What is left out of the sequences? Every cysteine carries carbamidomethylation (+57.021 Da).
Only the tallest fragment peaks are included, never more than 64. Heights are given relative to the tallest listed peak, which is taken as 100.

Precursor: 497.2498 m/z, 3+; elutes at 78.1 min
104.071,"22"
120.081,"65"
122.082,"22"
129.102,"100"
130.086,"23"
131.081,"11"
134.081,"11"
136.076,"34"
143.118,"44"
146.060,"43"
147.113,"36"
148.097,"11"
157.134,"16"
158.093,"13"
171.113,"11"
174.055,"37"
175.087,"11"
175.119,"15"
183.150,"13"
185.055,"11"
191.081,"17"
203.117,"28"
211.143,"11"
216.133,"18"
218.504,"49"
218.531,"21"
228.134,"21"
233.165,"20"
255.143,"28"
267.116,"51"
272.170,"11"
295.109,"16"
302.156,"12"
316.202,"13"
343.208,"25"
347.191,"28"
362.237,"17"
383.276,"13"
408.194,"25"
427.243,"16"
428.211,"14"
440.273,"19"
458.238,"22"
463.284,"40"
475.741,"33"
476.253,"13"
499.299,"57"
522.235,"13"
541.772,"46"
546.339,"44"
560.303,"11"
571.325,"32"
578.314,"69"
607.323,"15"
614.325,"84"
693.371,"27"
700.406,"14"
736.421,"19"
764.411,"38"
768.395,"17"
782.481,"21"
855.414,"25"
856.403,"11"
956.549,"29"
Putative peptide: M[Oxidation]FIGGLSW[Trp->Kynurenin]DTSKK
P(correct): 90%
Next best: none
Mods: oxidation on M1 and oxidation to kynurenine on W8; Chemical formula: C66H104N16O21S; Theoretical neutral mass: 1488.7283 Da; Precursor error: -0.5 ppm; Matched intensity: 35%; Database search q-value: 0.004; Species: Homo sapiens; Precursor neutral mass: 1488.728 Da; Residues whose order the peaks leave open: M1-F2, S7-W8, S11-K12
Ions assigned:
104.071,"22" [none]
120.081,"65" [Imm-F]
122.082,"22" [none]
129.102,"100" [y1-H2O]
130.086,"23" [y1-NH3]
131.081,"11" [none]
134.081,"11" [none]
136.076,"34" [none]
143.118,"44" [none]
146.060,"43" [none]
147.113,"36" [y1]
148.097,"11" [none]
157.134,"16" [none]
158.093,"13" [none]
171.113,"11" [none]
174.055,"37" [none]
175.087,"11" [none]
175.119,"15" [none]
183.150,"13" [none]
185.055,"11" [none]
191.081,"17" [none]
203.117,"28" [none]
211.143,"11" [none]
216.133,"18" [none]
218.504,"49" [none]
218.531,"21" [none]
228.134,"21" [int(IGG)]
233.165,"20" [none]
255.143,"28" [none]
267.116,"51" [a2]
272.170,"11" [none]
295.109,"16" [b2]
302.156,"12" [none]
316.202,"13" [none]
343.208,"25" [none]
347.191,"28" [none]
362.237,"17" [y3]
383.276,"13" [none]
408.194,"25" [b3]
427.243,"16" [none]
428.211,"14" [y7++]
440.273,"19" [none]
458.238,"22" [b5-CH4SO]
463.284,"40" [y4]
475.741,"33" [none]
476.253,"13" [none]
499.299,"57" [none]
522.235,"13" [b5]
541.772,"46" [y10++]
546.339,"44" [none]
560.303,"11" [y5-H2O]
571.325,"32" [none]
578.314,"69" [y5]
607.323,"15" [none]
614.325,"84" [none]
693.371,"27" [none]
700.406,"14" [none]
736.421,"19" [none]
764.411,"38" [none]
768.395,"17" [none]
782.481,"21" [none]
855.414,"25" [y7]
856.403,"11" [none]
956.549,"29" [none]

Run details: Sample from Homo sapiens. The study maps RNA-binding proteins (the RBPome) of primary T helper cells by UV crosslinking followed by oligo-dT RNA interactome capture and orthogonal organic phase separation. This human RNA interactome capture subset compares UV-crosslinked with non-crosslinked CD4+ T cell blasts cultured under TH0 conditions from separate donors, plus one induced regulatory T cell sample. Conditions of this sample: material: CD4+ T helper cells (TH0 culture); treatment: UV crosslinking; extract: oligo-dT RNA interactome capture eluate, RNase treated. For digestion, trypsin was used. For these measurements the instrument was Q Exactive HF and fragmentation was done by HCD.